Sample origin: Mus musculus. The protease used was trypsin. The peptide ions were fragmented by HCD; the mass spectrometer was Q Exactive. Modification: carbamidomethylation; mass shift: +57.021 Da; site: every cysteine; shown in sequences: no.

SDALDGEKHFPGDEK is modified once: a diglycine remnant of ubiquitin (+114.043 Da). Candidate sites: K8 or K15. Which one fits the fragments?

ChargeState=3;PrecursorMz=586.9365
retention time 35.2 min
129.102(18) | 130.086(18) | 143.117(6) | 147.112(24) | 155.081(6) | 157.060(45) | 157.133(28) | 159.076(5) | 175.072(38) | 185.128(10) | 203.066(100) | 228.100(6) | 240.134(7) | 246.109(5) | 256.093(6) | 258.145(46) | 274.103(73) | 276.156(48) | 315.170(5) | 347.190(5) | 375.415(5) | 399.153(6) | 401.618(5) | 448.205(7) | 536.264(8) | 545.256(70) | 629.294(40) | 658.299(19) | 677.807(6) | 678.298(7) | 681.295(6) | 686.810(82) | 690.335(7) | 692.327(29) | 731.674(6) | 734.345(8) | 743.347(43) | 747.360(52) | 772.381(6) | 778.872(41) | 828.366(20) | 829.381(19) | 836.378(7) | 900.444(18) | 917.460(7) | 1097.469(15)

K8 is the modified position, so the peptide reads SDALDGEK(+114.04)HFPGDEK. y2 at 276.156, y5 at 545.256 and y6 at 692.327: consistent with K8, not with K15.

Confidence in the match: 99%
Annotated peaks: y1-H2O at 129.102 | y1-NH3 at 130.086 | y1 at 147.112 | int(PG) at 155.081 | int(AL-CO) at 157.133 | a2 at 175.072 | int(AL) at 185.128 | b2 at 203.066 | a3 at 246.109 | b3-H2O at 256.093 | y2-H2O at 258.145 | b3 at 274.103 | y2 at 276.156 | int(PGDE) at 399.153 | y4 at 448.205 | y8++ at 536.264 | y5 at 545.256 | y10++ at 629.294 | y11-H2O++ at 677.807 | y11-NH3++ at 678.298 | y11++ at 686.810 | y6 at 692.327 | y12-H2O++ at 734.345 | y12++ at 743.347 | y13++ at 778.872 | y7 at 829.381 | y14++ at 836.378